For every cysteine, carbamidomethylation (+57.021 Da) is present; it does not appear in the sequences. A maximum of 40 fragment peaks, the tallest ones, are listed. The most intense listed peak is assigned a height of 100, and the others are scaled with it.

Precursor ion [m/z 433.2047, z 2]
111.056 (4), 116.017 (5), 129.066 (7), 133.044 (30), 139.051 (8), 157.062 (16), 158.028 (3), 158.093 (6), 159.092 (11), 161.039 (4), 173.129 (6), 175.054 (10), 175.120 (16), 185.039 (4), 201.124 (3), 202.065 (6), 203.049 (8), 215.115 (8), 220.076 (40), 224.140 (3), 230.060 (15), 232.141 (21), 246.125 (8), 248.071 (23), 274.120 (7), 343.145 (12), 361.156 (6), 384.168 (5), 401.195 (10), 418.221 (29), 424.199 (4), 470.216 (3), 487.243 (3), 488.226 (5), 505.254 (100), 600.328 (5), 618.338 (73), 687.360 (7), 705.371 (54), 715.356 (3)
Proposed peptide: CSLSWGR 99%
Monoisotopic mass: 864.3912 Da | Precursor error: +4.2 ppm | Matched intensity: 85% | Cleavages seen: 6 of 6 | Measured neutral mass: 864.395 Da
Ions assigned:
133.044	a1
158.093	y1-NH3
159.092	imm(W)
173.129	SL-CO internal
175.120	y1
201.124	SL internal
215.115	y2-NH3
220.076	a2
230.060	b2-H2O
232.141	y2
246.125	SW-CO internal
248.071	b2
274.120	SW internal
343.145	b3-H2O
361.156	b3
401.195	y3-NH3
418.221	y3
424.199	prec-H2O²⁺
487.243	y4-H2O
488.226	y4-NH3
505.254	y4
600.328	y5-H2O
618.338	y5
687.360	y6-H2O
705.371	y6

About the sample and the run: The biological material was derived from Homo sapiens. The proteins were cleaved with trypsin. Fragmentation type: HCD.